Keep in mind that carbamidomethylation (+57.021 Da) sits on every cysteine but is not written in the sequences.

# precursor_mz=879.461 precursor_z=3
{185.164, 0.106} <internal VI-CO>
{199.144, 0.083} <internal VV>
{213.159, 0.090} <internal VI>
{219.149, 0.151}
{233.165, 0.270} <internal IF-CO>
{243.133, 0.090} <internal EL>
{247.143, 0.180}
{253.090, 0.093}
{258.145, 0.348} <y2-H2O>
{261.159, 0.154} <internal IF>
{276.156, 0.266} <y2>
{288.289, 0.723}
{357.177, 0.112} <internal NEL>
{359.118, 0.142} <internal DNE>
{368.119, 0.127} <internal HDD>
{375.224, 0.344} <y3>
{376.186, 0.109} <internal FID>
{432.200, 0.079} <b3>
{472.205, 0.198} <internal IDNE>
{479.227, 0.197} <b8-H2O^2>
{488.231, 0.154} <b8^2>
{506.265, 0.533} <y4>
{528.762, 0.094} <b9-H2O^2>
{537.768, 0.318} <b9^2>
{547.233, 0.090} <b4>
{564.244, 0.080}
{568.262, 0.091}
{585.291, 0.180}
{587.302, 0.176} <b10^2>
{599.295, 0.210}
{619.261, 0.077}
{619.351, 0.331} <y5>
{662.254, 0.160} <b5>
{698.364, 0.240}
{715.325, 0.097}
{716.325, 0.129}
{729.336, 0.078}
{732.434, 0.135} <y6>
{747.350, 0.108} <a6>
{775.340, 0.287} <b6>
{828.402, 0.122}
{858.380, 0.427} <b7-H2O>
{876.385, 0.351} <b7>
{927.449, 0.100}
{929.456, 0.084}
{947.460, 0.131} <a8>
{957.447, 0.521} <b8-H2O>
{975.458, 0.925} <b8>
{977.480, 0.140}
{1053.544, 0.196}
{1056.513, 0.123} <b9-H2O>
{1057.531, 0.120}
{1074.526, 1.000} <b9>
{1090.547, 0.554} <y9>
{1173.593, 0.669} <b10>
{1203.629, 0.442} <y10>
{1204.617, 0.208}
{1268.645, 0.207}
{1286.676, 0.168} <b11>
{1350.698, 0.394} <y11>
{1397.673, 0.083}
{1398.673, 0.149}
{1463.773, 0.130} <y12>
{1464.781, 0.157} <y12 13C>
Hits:
  FFHDDITVVVIFIDNELLMVEK	firm
Modifications: none; Theoretical neutral mass: 2635.3608 Da; Explained intensity: 75%; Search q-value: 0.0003; Observed mass: 2635.361 Da
Likely interfering peptide: FVLESQGNAIVGFYGR (2+), giving 247.143 (b2), 599.295 (y5), 698.364 (y6), 1053.544 (y10), 1268.645 (y12), 1397.673 (y13)

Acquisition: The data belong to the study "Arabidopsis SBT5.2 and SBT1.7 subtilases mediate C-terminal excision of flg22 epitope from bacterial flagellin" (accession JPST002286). Conditions of this sample: organism: Arabidopsis thaliana; strain: Columbia; material: native 2D gel piece of submerged culture medium; genotype: wild type; medium: B5 liquid medium with 1% sucrose; extract: in-gel Lys-C/trypsin digest. The proteins underwent trypsin digestion. Precursors were fragmented using HCD; instrument: Q Exactive.